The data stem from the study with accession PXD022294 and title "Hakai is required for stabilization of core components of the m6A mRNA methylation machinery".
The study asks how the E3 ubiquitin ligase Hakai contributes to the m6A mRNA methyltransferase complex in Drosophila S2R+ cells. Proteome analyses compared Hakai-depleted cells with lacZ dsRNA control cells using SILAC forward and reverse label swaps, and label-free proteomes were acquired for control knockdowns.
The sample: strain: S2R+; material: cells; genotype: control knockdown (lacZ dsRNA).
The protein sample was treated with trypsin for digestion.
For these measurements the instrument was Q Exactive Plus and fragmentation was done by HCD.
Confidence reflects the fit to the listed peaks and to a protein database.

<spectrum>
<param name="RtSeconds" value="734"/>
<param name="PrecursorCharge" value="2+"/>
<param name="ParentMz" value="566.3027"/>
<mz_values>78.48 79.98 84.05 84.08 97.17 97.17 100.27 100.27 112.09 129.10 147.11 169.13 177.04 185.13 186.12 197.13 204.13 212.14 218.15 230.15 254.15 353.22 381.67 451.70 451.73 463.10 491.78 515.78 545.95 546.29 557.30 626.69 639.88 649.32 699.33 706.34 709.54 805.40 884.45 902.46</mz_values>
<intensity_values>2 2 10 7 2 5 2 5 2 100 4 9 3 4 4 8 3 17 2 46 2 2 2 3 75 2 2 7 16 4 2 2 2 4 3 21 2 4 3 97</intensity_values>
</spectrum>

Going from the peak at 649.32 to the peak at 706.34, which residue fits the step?
Peak-to-peak difference 57.02; matches glycine (G), residue mass 57.02.

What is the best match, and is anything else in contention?
TKPVGSSEAAGK, 99%

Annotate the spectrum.
147.11: y1; 204.13: y2; 649.32: y7; 706.34: y8; 805.40: y9; 902.46: y10; 451.73: y10++; 515.78: y11++; 230.15: b2; 129.10: y1-H2O; 186.12: y2-H2O; 884.45: y10-H2O; 212.14: b2-H2O; 557.30: prec-H2O++; 169.13: internal PV-CO; 197.13: internal PV; 254.15: internal PVG; 84.05: imm. E-H2O; 84.08: imm. K-NH3